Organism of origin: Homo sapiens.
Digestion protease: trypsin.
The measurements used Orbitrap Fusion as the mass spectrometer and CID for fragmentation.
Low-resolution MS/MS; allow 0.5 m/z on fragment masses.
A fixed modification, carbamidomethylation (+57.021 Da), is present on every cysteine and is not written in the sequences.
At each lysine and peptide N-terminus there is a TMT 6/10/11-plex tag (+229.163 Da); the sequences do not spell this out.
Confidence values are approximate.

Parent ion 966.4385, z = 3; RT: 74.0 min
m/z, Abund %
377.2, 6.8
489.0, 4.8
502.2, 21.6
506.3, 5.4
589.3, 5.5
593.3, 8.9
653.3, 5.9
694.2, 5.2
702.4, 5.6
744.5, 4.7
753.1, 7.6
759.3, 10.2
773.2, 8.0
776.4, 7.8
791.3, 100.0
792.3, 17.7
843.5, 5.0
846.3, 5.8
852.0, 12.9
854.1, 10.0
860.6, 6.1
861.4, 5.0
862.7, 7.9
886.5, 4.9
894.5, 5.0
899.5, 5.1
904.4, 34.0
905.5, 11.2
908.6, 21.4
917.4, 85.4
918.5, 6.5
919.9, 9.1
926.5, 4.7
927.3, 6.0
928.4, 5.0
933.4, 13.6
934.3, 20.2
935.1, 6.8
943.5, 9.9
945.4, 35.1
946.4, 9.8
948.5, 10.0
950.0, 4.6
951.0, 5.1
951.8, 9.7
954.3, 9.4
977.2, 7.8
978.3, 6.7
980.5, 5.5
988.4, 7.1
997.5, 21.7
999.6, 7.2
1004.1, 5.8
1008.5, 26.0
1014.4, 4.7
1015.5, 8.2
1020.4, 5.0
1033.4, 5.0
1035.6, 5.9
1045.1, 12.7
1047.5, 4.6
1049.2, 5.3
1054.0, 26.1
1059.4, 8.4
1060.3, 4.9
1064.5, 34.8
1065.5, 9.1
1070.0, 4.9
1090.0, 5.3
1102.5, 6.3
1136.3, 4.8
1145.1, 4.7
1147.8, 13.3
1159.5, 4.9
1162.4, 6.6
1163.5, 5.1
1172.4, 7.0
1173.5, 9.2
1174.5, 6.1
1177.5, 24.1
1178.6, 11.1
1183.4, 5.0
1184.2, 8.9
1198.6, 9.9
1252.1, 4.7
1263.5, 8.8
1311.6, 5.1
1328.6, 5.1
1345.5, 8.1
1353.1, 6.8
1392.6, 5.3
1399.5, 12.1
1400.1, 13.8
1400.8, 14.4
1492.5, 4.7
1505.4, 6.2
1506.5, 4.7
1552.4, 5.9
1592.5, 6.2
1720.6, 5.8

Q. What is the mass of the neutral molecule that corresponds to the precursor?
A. Multiplying (m/z − 1.00728) by 3 gives a neutral mass of 2896.294 Da.

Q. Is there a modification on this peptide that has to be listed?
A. The answer is no.

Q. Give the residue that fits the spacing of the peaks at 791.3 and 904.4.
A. gap=113.1; residue=leucine or isoleucine (L/I); residue mass=113.1

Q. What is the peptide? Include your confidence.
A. GTNPCSVNNGDCSQLCLPTSETTR
Probability correct: 99%
Could also be: n/a

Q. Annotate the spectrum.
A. 377.2 y3 | 502.2 b3 | 506.3 y4 | 589.3 y10(2+) | 593.3 y5 | 653.3 y11(2+) | 694.2 y6 | 759.3 b5 | 773.2 y7-H2O | 791.3 y7 | 792.3 y7 13C | 846.3 b6 | 852.0 b14-H2O(2+) | 886.5 y8-H2O | 904.4 y8 | 905.5 y8 13C | 917.4 b15(2+) | 919.9 y16(2+) | 945.4 b7 | 946.4 b7 13C | 988.4 b16-H2O(2+) | 997.5 b16(2+) | 1045.1 b17-H2O(2+) | 1054.0 b17(2+) | 1059.4 b8 | 1060.3 b8 13C | 1064.5 y9 | 1065.5 y9 13C | 1070.0 y19(2+) | 1102.5 b18(2+) | 1159.5 y10-H2O | 1173.5 b9 | 1174.5 b9 13C | 1177.5 y10 | 1178.6 y10 13C | 1198.6 y21(2+) | 1311.6 b22(2+) | 1328.6 b11-NH3 | 1345.5 b11 | 1392.6 y12 | 1592.5 b13 | 1720.6 b14

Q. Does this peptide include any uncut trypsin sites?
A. No missed cleavages.

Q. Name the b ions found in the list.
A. b3, b5, b6, b7, b8, b9, b11, b13, b14, b15, b16, b17, b18 and b22.

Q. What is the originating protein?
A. Prolow-density lipoprotein receptor-related protein 1 (LRP1, Q07954), residues 1846 to 1869.

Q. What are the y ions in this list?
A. y3, y4, y5, y6, y7, y8, y9, y10, y11, y12, y16, y19 and y21.